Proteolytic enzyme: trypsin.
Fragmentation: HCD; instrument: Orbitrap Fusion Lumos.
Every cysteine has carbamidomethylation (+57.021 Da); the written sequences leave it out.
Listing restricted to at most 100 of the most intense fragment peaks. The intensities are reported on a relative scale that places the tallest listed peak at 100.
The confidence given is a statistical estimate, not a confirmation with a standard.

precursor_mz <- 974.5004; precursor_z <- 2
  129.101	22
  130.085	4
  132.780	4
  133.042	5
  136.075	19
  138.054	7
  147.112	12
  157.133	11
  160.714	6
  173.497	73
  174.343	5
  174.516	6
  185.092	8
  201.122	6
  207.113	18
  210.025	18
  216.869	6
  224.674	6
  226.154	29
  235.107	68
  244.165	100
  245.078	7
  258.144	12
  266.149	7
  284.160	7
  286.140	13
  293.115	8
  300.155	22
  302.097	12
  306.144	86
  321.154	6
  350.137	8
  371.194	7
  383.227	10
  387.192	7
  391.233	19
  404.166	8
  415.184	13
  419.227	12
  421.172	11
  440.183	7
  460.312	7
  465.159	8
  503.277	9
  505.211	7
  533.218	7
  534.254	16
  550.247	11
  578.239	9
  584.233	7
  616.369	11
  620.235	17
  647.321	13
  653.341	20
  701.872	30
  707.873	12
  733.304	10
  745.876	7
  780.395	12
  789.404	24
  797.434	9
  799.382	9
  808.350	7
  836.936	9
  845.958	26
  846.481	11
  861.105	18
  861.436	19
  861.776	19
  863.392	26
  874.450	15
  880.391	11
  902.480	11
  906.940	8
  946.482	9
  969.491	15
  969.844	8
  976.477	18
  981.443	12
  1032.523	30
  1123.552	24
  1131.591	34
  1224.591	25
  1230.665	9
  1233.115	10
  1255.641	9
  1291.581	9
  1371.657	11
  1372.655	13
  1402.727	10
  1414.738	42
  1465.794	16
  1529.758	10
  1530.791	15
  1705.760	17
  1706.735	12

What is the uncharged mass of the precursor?
1946.986 Da; that is (m/z − 1.00728) times 2.

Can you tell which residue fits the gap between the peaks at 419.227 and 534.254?
Gap of 115.027 observed, consistent with residue mass 115.027 for aspartate (D).

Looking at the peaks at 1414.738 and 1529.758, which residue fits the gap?
The residue mass of aspartate (D) is 115.027, which matches the gap of 115.020.

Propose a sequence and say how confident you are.
YAAIDPSVVSAEELEVQK - 99%

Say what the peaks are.
147.112  y1 +K
503.277  y4 +EVQ
616.369  y5 +L
874.450  y7 +EE
1032.523  y9 +SA
1131.591  y10 +V
1230.665  y11 +V
1414.738  y13 +PS
707.873  y13^2
1529.758  y14 +D
235.107  b2 +YA
306.144  b3 +A
419.227  b4 +I
534.254  b5 +D
129.101  y1-H2O
130.085  y1-NH3
258.144  y2-NH3
207.113  a2
391.233  a4
266.149  int PSV-H2O
284.160  int PSV
300.155  int AID
371.194  int AAID
383.227  int PSVV
136.075  Imm-Y

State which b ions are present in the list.
b2, b3, b4 and b5.

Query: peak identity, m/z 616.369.
At m/z 616.369 the ion is y5, which denotes the last 5 residues (LEVQK), charge 1+.